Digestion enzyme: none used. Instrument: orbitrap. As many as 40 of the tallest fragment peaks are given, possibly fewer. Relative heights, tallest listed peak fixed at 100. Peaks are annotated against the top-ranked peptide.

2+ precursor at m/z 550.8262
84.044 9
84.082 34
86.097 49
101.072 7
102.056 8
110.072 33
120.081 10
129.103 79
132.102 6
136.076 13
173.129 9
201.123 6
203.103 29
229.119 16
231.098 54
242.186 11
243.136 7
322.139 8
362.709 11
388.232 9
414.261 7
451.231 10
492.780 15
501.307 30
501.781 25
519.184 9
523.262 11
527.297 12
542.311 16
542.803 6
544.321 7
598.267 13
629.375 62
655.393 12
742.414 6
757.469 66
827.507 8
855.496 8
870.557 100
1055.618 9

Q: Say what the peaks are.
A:
ion	m/z
imm. E-H2O	84.044
imm. K-NH3	84.082
imm. L/I	86.097
imm. Q	101.072
imm. E	102.056
a2	203.103
b2	231.098
internal-LK	242.186
internal-EL	243.136
y3	388.232
prec-NH3^2	542.311
y5	629.375
y6	757.469
y7	870.557

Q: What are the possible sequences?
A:
1. TELKQLRNV: 99%

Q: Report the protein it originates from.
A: Protein bicaudal D homolog 2 (BICD2, Q8TD16), residues 123 to 131.

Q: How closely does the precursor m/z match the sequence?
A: Calc. m/z 550.8248, error +2.6 ppm.

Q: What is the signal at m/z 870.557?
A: The peak at m/z 870.557 is y7: the last 7 residues (LKQLRNV), charge 1+.